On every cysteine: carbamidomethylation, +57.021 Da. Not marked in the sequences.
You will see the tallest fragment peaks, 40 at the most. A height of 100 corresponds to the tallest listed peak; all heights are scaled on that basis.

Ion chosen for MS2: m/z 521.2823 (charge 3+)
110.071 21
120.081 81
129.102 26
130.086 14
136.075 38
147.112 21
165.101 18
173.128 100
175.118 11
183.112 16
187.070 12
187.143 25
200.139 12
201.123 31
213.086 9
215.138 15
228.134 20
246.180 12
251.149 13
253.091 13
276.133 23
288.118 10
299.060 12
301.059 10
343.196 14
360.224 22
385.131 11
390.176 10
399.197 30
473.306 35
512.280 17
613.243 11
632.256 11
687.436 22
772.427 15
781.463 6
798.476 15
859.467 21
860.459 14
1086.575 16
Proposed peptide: TVFQNISFIIHDK (confidence 99%)
PTMs: none | From protein: ABC-F family ATP-binding cassette domain-containing protein (IGS65_003650, A0AAX1K5J2) | Order not shown by the fragments: T1-V2, F3-Q4, N5-I6, F8-I9, H11-D12
Explained peaks:
m/z 110.071: Imm-H
m/z 120.081: Imm-F
m/z 129.102: y1-H2O
m/z 130.086: y1-NH3
m/z 147.112: y1
m/z 173.128: a2
m/z 183.112: b2-H2O
m/z 200.139: internal-NI-CO
m/z 201.123: b2
m/z 228.134: internal-NI
m/z 251.149: internal-IH
m/z 253.091: internal-HD
m/z 276.133: internal-FQ
m/z 390.176: internal-FQN
m/z 399.197: y3
m/z 512.280: y4
m/z 772.427: y6
m/z 859.467: y7
m/z 1086.575: y9

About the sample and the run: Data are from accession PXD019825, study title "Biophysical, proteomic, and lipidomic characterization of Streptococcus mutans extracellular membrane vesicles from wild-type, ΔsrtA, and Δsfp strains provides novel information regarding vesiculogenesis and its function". This sample is of Streptococcus mutans serotype C origin. Sample conditions: material: cytoplasmic membrane; medium: Terleckyj defined medium; genotype: srtA deletion. Proteins were proteolysed with trypsin. Which instrument? Q Exactive HF.